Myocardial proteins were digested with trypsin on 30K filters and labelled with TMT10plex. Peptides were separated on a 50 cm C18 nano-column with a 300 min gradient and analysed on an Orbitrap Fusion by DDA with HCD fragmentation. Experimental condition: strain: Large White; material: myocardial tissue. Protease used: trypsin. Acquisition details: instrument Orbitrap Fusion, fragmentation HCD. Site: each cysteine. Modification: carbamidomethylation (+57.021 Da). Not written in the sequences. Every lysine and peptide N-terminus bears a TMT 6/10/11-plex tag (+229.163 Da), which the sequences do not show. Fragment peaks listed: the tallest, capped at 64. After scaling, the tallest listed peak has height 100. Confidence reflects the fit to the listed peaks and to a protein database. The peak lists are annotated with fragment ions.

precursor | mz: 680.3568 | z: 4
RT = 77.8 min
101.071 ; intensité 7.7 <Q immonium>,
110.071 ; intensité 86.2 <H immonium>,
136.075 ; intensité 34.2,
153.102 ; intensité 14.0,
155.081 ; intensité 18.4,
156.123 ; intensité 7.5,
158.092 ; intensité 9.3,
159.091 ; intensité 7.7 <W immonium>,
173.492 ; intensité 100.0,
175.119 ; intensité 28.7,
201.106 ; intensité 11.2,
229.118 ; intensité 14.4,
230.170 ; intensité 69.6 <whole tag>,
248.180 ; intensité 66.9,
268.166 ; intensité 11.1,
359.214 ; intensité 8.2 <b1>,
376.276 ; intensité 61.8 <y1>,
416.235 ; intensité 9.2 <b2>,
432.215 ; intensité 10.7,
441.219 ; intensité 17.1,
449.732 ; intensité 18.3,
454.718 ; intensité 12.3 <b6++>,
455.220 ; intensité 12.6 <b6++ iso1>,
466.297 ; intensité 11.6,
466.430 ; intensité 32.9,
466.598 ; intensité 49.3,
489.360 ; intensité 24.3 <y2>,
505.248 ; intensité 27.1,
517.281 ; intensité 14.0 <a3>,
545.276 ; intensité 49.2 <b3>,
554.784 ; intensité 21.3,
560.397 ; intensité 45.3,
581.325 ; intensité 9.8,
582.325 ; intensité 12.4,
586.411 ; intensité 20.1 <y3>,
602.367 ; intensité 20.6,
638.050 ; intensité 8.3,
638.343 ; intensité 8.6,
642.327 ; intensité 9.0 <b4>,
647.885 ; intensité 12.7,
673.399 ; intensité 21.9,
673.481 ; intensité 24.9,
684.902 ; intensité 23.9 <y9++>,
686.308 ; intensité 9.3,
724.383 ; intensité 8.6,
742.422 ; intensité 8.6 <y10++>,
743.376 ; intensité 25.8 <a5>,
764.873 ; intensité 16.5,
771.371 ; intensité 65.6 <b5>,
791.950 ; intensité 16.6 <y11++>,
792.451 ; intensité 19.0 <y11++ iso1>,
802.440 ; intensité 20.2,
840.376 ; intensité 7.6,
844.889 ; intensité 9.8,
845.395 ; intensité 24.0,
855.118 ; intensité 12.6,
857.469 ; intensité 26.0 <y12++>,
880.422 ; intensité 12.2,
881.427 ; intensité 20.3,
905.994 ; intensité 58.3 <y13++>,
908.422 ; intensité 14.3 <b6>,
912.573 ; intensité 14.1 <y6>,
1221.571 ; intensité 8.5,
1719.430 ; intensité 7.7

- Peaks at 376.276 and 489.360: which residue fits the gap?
  Gap: 113.084 | Match: leucine or isoleucine (L/I) | Residue mass: 113.084

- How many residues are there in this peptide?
  19 residues in total.

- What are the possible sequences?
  {"EGEPEHPMVDNWRPTQPLK": "firm"}

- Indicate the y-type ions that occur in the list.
  y1, y2, y3, y6, y9, y10, y11, y12 and y13.

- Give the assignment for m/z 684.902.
  m/z 684.902: y9++, the last 9 residues (NWRPTQPLK), charge 2+.